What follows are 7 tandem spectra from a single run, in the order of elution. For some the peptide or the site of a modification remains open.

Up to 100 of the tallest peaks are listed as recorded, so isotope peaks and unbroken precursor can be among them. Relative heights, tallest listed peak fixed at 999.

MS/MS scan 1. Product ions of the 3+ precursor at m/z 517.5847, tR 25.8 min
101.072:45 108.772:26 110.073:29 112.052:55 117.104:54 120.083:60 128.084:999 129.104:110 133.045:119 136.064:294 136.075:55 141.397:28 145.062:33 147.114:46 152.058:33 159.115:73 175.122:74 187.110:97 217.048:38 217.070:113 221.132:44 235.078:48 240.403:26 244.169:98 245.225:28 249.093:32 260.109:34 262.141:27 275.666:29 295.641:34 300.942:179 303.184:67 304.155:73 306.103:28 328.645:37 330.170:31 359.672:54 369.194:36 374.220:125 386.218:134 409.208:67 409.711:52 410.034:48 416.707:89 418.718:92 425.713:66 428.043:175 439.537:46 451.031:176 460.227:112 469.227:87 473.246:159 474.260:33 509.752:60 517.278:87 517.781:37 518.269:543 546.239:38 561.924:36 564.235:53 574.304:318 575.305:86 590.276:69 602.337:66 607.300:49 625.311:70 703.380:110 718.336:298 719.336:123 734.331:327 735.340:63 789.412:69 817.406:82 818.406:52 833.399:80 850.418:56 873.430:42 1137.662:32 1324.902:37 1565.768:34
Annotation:
175.122 → y1 +R
386.218 → y3 +PN
574.304 → y5 +TS
734.331 → y6 +C[Carbamidomethyl]
833.399 → y7 +V
509.752 → y9^2+ +GQ
590.276 → b5
295.641 → b5^2+
718.336 → b6 +Q
359.672 → b6^2+
817.406 → b7 +V
409.208 → b7^2+
369.194 → y3-17
789.412 → a7
101.072 → immonium Q
120.083 → immonium F
133.045 → immonium C(cam)
409.711 → b7^2+ 13C
575.305 → y5 13C
719.336 → b6 13C
735.340 → y6 13C
818.406 → b7 13C
Proposed sequence: FRNN[Deamidated]GQVC[Carbamidomethyl]TSPNR, 75%; or FRN[Deamidated]NGQVC[Carbamidomethyl]TSPNR, 20%
The fragments leave the site open.

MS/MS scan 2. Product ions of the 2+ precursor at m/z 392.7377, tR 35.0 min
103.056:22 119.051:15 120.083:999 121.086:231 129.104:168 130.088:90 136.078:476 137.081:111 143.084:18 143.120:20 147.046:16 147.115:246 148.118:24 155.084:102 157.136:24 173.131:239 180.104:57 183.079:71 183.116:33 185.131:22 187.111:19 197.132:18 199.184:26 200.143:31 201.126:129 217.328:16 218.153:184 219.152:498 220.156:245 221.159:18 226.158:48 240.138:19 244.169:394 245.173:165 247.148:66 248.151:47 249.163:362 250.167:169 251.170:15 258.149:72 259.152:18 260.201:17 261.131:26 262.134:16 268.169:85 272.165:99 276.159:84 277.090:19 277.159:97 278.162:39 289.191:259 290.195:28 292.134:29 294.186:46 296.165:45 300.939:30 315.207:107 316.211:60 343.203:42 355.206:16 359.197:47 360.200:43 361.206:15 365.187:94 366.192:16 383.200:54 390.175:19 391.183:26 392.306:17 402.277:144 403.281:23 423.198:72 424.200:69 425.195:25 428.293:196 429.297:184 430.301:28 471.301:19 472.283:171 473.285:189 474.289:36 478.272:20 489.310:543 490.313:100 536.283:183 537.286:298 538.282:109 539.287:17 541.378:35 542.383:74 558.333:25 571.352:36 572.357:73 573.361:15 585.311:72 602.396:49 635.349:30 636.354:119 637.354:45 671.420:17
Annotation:
147.115 → y1 +K
218.153 → y2 +A
289.191 → y3 +A
402.277 → y4 +L
489.310 → y5 +S
602.396 → y6 +I
183.079 → b2 +[Glu->pyro-Glu]-EA
296.165 → b3 +I
383.200 → b4 +S
129.104 → y1-18
130.088 → y1-17
200.143 → y2-18
201.126 → y2-17
272.165 → y3-17
471.301 → y5-18
472.283 → y5-17
365.187 → b4-18
478.272 → b5-18
155.084 → a2
268.169 → a3
355.206 → a4
343.203 → int(SLAA)
148.118 → y1 13C
290.195 → y3 13C
366.192 → b4-18 13C
403.281 → y4 13C
490.313 → y5 13C
Proposed sequence: [Glu->pyro-Glu]-EAISLAAK, 75%

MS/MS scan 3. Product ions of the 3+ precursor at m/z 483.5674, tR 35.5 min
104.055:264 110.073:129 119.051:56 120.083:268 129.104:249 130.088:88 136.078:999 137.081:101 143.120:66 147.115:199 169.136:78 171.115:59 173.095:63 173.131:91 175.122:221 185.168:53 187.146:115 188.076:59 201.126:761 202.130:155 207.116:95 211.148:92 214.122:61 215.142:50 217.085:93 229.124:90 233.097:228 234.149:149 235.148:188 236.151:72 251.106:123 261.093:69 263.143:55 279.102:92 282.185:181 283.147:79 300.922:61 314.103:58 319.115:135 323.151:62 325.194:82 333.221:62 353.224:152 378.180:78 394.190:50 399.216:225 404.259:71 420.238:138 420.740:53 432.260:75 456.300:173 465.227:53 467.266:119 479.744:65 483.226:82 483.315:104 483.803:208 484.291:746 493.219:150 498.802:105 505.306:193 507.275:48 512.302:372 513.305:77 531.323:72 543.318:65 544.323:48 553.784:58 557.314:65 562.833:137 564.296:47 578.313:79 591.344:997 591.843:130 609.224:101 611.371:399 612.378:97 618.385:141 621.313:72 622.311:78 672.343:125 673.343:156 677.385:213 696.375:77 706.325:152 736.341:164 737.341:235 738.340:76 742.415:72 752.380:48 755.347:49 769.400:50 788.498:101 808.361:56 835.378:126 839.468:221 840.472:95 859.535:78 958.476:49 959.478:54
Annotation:
175.122 → y1 +R
399.216 → y3 +SH
512.302 → y4 +I
611.371 → y5 +V
742.415 → y6 +M
839.468 → y7 +P
420.238 → y7^2+
279.102 → b2 +YD
609.224 → b5 +SEN
261.093 → b2-18
251.106 → a2
104.055 → immonium M
110.073 → immonium H
136.078 → immonium Y
137.081 → immonium Y 13C
420.740 → y7^2+ 13C
513.305 → y4 13C
612.378 → y5 13C
840.472 → y7 13C
Proposed sequence: YDSENPMVISHR picked at isotope +1, 99%
Formula: C61H94N18O21S; Calculated mass: 1446.6562 Da; Bonds covered: 7 of 11; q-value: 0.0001; From protein: GP-PDE domain-containing protein (CNY62_10910, A0A291C0D9); Order taken from the database: Y1-D2, S3-N5, S10-H11

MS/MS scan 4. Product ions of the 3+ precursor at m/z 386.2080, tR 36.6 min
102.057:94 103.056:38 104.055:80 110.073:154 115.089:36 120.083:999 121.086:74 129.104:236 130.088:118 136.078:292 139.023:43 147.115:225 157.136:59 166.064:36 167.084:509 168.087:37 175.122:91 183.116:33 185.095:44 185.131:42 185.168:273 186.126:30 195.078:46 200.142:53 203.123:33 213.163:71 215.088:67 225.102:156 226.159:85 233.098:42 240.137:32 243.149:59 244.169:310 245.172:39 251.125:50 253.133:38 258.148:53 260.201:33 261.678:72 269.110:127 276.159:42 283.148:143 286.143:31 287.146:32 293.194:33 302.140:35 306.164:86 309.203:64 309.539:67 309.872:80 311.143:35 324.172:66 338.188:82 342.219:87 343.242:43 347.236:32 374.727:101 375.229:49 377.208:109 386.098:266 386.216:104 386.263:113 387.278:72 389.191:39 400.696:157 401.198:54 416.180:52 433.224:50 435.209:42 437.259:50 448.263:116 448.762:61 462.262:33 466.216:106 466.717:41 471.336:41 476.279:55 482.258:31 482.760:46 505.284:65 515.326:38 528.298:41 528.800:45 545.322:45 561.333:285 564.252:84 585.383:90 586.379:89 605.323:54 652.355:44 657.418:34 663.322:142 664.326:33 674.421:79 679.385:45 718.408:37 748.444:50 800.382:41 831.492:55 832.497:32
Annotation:
147.115 → y1 +K
244.169 → y2 +P
343.242 → y3 +V
471.336 → y4 +K
585.383 → y5 +N
293.194 → y5^2+
748.444 → y6 +Y
374.727 → y6^2+
448.263 → y7^2+ +F
129.104 → y1-18
130.088 → y1-17
226.159 → y2-18
102.057 → a1
233.098 → a2
342.219 → int(NKV)
505.284 → int(YNKV)
104.055 → immonium M
120.083 → immonium F
136.078 → immonium Y
121.086 → immonium F 13C
245.172 → y2 13C
375.229 → y6^2+ 13C
448.762 → y7^2+ 13C
Proposed sequence: EMFYNKVPK picked at isotope +1, 99%
Formula: C54H82N12O14S; Calculated mass: 1154.5794 Da; Bonds covered: 7 of 8; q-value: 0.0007; From protein: Class I SAM-dependent rRNA methyltransferase (rlmI, A0A1D2K448); Order taken from the database: E1-M2

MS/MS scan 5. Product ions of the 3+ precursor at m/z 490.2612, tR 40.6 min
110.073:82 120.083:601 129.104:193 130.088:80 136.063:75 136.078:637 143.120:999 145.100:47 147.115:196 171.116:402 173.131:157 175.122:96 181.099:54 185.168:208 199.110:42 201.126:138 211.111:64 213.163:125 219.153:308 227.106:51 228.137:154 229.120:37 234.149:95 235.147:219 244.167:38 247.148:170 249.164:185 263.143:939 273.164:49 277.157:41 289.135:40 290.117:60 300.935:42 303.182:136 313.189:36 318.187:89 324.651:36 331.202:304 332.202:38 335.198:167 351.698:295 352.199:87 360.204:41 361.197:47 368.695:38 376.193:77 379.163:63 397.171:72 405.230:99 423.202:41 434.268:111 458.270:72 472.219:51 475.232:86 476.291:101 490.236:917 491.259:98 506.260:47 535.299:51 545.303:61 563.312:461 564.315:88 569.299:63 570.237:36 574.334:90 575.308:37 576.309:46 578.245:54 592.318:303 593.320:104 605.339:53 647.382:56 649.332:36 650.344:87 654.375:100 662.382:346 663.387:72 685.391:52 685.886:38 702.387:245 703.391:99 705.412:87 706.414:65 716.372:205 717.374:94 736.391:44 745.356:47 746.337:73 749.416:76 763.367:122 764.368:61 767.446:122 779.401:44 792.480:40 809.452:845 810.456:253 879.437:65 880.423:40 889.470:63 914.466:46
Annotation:
147.115 → y1 +K
234.149 → y2 +S
331.202 → y3 +P
535.299 → y5 +GF
592.318 → y6 +G
397.171 → b3 +QMH
763.367 → b7
129.104 → y1-18
130.088 → y1-17
313.189 → y3-18
379.163 → b3-18
578.245 → b5-17
289.135 → b5-18^2+
745.356 → b7-18
746.337 → b7-17
110.073 → immonium H
120.083 → immonium F
593.320 → y6 13C
764.368 → b7 13C
Proposed sequence: QMHPTPALGGFPSK picked at isotope +1, 98%
Formula: C66H102N18O18S; Calculated mass: 1466.7340 Da; Bonds covered: 7 of 13; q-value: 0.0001; Order taken from the database: Q1-H3, P4-A7, G10-F11

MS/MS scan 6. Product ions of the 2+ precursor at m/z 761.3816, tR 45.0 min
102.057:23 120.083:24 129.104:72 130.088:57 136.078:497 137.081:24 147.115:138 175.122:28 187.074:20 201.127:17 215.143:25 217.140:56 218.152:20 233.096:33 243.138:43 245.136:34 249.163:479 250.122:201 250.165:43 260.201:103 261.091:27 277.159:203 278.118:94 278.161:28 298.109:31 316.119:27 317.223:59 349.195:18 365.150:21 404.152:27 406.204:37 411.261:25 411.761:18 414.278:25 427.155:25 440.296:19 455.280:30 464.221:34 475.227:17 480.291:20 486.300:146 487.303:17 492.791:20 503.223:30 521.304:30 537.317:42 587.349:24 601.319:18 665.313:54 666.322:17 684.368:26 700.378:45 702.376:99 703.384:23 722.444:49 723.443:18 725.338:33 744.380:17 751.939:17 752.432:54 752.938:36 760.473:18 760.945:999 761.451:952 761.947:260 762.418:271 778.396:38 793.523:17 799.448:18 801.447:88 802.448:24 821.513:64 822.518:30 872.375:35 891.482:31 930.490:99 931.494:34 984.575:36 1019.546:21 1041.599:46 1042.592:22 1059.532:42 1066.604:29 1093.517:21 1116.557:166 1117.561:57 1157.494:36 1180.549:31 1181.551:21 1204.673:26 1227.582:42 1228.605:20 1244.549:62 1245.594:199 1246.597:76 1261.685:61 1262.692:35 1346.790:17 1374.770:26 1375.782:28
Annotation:
147.115 → y1 +K
260.201 → y2 +L
486.300 → y4 +PE
587.349 → y5 +T
702.376 → y6 +S[Formyl]
801.447 → y7 +V
930.490 → y8 +E
1059.532 → y9 +E
1116.557 → y10 +G
1245.594 → y11 +E
277.159 → b2 +YL
406.204 → b3 +E
129.104 → y1-18
130.088 → y1-17
684.368 → y6-18
1227.582 → y11-18
1244.549 → b11-18
249.163 → a2
187.074 → int(EG)
215.143 → int(LE-28)
243.138 → int(LE)
298.109 → int(EGE-18)
316.119 → int(EGE)
102.057 → immonium E
136.078 → immonium Y
137.081 → immonium Y 13C
250.165 → a2 13C
278.161 → b2 13C
487.303 → y4 13C
703.384 → y6 13C
802.448 → y7 13C
931.494 → y8 13C
1117.561 → y10 13C
1246.597 → y11 13C
Proposed sequence: YLEGEEVS[Formyl]TPELK, 90%
Formula: C67H104N14O26; Calculated mass: 1520.7246 Da; Bonds covered: 10 of 12; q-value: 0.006; From protein: Elongation factor G (fusA, A0A1D2JVD7); Order taken from the database: Y1-L2, P10-E11

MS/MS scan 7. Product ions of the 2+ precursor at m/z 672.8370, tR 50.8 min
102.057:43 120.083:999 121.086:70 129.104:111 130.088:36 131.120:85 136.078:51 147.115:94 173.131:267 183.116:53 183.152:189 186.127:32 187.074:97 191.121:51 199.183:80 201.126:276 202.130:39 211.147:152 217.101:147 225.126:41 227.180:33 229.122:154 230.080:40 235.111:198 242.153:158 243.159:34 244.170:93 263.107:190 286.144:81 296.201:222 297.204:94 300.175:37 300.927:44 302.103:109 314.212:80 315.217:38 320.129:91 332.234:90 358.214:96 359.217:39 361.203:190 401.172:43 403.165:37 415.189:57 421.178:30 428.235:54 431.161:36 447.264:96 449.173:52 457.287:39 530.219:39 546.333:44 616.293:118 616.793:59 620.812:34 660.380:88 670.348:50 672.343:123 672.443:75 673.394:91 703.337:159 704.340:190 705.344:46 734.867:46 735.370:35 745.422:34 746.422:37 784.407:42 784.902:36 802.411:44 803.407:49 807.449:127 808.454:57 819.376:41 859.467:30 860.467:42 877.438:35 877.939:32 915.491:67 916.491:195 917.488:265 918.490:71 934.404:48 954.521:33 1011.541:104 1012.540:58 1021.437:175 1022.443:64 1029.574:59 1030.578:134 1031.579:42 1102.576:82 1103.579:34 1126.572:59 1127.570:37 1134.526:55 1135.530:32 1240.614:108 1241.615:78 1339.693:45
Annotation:
361.203 → y2 +WR
704.340 → y5 +LDD
819.376 → y6 +D
934.404 → y7 +N[Deamidated]
1021.437 → y8 +S
1134.526 → y9 +I
616.293 → y10^2+ +P
211.147 → b2 +IP
183.152 → a2
616.793 → y10^2+ 13C
705.344 → y5 13C
1022.443 → y8 13C
1135.530 → y9 13C
Proposed sequence: IPISN[Deamidated]DLDDWR, 90%
Formula: C59H89N15O21; Calculated mass: 1343.6357 Da; Bonds covered: 7 of 10; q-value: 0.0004; Order taken from the database: L7-D9, W10-R11

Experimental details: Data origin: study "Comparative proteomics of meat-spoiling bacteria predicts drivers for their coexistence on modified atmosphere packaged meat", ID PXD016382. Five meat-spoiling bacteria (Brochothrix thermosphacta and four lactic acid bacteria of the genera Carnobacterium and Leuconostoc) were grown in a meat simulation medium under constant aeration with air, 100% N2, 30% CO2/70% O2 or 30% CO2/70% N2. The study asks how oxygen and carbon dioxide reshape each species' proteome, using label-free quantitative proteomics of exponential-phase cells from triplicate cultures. Recorded for this sample: material: bacterial cells; medium: meat simulation medium; time: exponential growth phase. Proteins were digested with trypsin. For these measurements the instrument was Q Exactive HF-X and fragmentation was done by HCD.